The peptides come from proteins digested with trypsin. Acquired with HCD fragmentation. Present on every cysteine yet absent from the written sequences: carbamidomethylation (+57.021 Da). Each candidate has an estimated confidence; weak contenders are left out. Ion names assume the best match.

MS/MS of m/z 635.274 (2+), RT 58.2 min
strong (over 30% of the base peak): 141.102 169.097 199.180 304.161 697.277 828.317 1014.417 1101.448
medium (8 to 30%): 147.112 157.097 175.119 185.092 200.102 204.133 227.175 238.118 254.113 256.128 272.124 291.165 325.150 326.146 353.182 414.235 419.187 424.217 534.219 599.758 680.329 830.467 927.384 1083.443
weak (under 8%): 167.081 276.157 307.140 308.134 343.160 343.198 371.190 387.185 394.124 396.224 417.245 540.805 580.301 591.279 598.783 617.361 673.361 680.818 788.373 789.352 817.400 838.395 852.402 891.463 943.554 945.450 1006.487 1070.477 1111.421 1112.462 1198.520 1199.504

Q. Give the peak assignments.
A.
  175.119 y1
  304.161 y2
  419.187 y3
  534.219 y4
  697.277 y5
  828.317 y6
  927.384 y7
  1014.417 y8
  1101.448 y9
  599.758 y10^2
  169.097 b2
  256.128 b3
  343.160 b4
  1083.443 y9-18
  238.118 b3-18
  325.150 b4-18
  424.217 b5-18
  141.102 a2
  157.097 int(PS-28)
  167.081 int(PS-18)
  185.092 int(PS)
  254.113 int(PSS-18)
  272.124 int(PSS)
  371.190 int(PSSV)
  394.124 int(YDD)

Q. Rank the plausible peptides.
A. APSSVMYDDER
Assignment confidence: 99%
Not ruled out: nothing close

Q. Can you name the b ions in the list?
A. b2, b3 and b4.

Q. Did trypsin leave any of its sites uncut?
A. Missed cleavages: none.

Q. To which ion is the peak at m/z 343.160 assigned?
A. m/z 343.160: b4, the first 4 residues (APSS), charge 1+.

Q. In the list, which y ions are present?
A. y1, y2, y3, y4, y5, y6, y7, y8, y9 and y10.